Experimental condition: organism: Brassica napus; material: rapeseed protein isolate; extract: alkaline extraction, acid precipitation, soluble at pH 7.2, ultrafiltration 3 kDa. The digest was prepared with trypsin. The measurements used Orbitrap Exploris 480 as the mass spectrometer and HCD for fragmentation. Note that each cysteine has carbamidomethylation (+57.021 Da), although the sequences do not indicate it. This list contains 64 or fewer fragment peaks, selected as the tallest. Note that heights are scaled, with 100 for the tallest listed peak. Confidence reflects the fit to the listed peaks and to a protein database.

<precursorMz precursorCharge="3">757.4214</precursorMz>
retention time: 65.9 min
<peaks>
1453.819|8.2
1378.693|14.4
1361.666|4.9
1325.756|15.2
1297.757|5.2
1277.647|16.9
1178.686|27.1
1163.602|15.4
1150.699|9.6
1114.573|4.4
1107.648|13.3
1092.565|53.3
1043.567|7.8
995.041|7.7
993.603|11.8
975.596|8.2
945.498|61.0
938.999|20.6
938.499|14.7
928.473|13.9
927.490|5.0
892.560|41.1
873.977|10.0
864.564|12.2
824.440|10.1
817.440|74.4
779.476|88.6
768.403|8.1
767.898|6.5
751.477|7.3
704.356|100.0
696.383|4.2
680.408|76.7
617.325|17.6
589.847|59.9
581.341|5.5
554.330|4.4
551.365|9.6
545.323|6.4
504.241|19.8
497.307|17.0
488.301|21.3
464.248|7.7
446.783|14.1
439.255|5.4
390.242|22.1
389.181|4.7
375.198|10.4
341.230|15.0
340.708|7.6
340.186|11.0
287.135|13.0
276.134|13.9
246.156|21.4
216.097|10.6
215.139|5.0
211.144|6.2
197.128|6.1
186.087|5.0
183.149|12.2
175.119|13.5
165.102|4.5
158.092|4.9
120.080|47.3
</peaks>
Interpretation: RALPLEVITNAFQISLEEAR - tentative; RALPLEVLTNAFQISLEEAR - tentative
The I/L forms fit the peaks equally well.
Ion assignments (first sequence):
<peaks>
1453.819|8.2 = b13
1378.693|14.4 = y12
1361.666|4.9 = y12-NH3
1325.756|15.2 = b12
1297.757|5.2 = a12
1277.647|16.9 = y11
1178.686|27.1 = b11
1163.602|15.4 = y10
1150.699|9.6 = a11
1114.573|4.4 = ?
1107.648|13.3 = b10
1092.565|53.3 = y9
1043.567|7.8 = ?
995.041|7.7 = ?
993.603|11.8 = b9
975.596|8.2 = b9-H2O
945.498|61.0 = y8
938.999|20.6 = ?
938.499|14.7 = ?
928.473|13.9 = y8-NH3
927.490|5.0 = y8-H2O
892.560|41.1 = b8
873.977|10.0 = ?
864.564|12.2 = a8
824.440|10.1 = ?
817.440|74.4 = y7
779.476|88.6 = b7
768.403|8.1 = ?
767.898|6.5 = ?
751.477|7.3 = a7
704.356|100.0 = y6
696.383|4.2 = ?
680.408|76.7 = b6
617.325|17.6 = y5
589.847|59.9 = b11++
581.341|5.5 = ?
554.330|4.4 = b10++
551.365|9.6 = b5
545.323|6.4 = b10-H2O++
504.241|19.8 = y4
497.307|17.0 = b9++
488.301|21.3 = b9-H2O++
464.248|7.7 = y8-H2O++
446.783|14.1 = b8++
439.255|5.4 = int PLEV
390.242|22.1 = b7++
389.181|4.7 = ?
375.198|10.4 = y3
341.230|15.0 = b3
340.708|7.6 = b6++
340.186|11.0 = int PLE
287.135|13.0 = int TNA
276.134|13.9 = int FQ
246.156|21.4 = y2
216.097|10.6 = int TN
215.139|5.0 = int IT
211.144|6.2 = int LP
197.128|6.1 = int IT-H2O
186.087|5.0 = int NA
183.149|12.2 = int LP-CO
175.119|13.5 = y1
165.102|4.5 = ?
158.092|4.9 = y1-NH3
120.080|47.3 = imm. F
</peaks>